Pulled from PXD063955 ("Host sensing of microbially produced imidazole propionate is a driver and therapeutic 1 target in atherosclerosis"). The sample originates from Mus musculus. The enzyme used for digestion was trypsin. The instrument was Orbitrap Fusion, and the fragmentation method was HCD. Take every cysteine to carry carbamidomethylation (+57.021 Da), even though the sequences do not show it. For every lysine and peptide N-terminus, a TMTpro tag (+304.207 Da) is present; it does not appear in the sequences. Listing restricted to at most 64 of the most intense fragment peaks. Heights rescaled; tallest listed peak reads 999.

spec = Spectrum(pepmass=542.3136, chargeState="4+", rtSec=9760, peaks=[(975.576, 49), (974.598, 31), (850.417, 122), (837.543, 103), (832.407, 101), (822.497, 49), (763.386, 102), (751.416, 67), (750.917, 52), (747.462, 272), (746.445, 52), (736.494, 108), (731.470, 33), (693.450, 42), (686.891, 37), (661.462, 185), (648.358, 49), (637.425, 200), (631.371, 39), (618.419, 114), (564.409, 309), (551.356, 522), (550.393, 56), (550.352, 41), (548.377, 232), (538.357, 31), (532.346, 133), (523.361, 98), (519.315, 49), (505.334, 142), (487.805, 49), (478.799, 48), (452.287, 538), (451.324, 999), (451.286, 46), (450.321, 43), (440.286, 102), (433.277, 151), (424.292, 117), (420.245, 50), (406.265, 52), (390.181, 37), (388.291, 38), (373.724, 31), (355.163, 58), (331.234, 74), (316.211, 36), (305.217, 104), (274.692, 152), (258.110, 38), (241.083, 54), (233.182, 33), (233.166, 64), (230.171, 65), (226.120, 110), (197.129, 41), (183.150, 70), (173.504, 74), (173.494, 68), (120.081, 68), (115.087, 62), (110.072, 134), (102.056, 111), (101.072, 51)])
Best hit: FVPQEMGVHTVSVK - 99%
Modifications: only the fixed ones
Chemical formula: C86[13C]14H162N20[15N]4O26S
Theoretical neutral mass: 2165.2164 Da
Matched intensity: 53%
Bond coverage: 9 of 13
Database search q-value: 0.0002
Protein: Filamin-B (Flnb, Q80X90)
Protein positions: 2157-2170
Protein's organism: Mus musculus
Measured neutral mass: 2165.225 Da
Stretches of unproven order: P3-E5, M6-V8
Peak identities:
y1 451.324
b1 452.287
b2 551.356
y3 637.425
immonium H 110.072
a1 424.292
immonium E 102.056
int(PQ) 226.120
y4 736.494
tag ion 305.217
y5 837.543
a2 523.361
immonium F 120.081
y11-NH3++ 751.416
int(PQE) 355.163
y2 550.393
y11-H2O++ 750.917
immonium Q 101.072
y6++ 487.805
y6-H2O++ 478.799
int(VP) 197.129
y9++ 631.371
int(QE) 258.110
y10-H2O++ 686.891
y6 974.598
Probably co-isolated: DVEDSLPIK, charge 3, m/z 541.98; its peaks: b2 519.315, y2 564.409, b3 648.358, y3 661.462, b4 763.386, b5 850.417